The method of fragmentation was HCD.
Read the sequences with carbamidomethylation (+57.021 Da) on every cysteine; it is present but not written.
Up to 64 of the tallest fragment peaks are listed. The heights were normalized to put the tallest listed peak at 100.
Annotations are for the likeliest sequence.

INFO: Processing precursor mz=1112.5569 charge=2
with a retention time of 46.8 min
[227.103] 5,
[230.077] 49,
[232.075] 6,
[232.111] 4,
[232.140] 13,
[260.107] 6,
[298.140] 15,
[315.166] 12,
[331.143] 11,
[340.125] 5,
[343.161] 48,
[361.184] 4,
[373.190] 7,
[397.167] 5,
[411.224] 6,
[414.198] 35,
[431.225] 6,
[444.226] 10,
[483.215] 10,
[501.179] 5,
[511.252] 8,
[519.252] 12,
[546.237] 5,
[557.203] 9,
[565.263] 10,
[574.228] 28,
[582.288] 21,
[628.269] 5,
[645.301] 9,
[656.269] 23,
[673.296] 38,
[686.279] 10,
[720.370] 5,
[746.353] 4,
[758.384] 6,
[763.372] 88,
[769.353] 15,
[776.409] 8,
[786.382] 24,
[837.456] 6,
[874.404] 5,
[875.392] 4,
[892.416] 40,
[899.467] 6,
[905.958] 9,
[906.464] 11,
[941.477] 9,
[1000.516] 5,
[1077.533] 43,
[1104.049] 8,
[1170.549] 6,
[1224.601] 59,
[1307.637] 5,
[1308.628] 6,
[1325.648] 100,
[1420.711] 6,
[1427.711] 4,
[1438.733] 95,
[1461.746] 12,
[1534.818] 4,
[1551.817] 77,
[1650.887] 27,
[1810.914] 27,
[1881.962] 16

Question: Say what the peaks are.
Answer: 232.140 y(2) +RG, 519.252 y(5) +TEG, 1077.533 y(10), 1224.601 y(11) +F, 1325.648 y(12) +T, 1438.733 y(13) +L, 1551.817 y(14) +I, 776.409 y(14)^2+, 1650.887 y(15) +V, 1810.914 y(16) +C, 905.958 y(16)^2+, 1881.962 y(17) +A, 941.477 y(17)^2+, 230.077 b(2) +DN, 343.161 b(3) +I, 414.198 b(4) +A, 574.228 b(5) +C, 673.296 b(6) +V, 786.382 b(7) +I, 899.467 b(8) +L, 1000.516 b(9) +T, 1307.637 y(12)-H2O, 1308.628 y(12)-NH3, 1420.711 y(13)-H2O, 557.203 b(5)-NH3, 656.269 b(6)-NH3, 769.353 b(7)-NH3, 315.166 a(3), 546.237 a(5), 645.301 a(6), 758.384 a(7), 1104.049 prec-NH3^2+, 227.103 EP internal, 232.075 AC internal, 232.111 CV-CO internal, 260.107 CV internal, 331.143 ACV internal, 373.190 CVI internal, 444.226 IACV internal, 906.464 y(16)^2+ 13C

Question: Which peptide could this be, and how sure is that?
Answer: DNIACVILTFKEPFGTEGRG
Assignment confidence: 0.98
Alternatives: none

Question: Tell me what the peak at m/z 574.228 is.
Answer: That's b(5) at m/z 574.228, in other words the first 5 residues (DNIAC), charge 1+.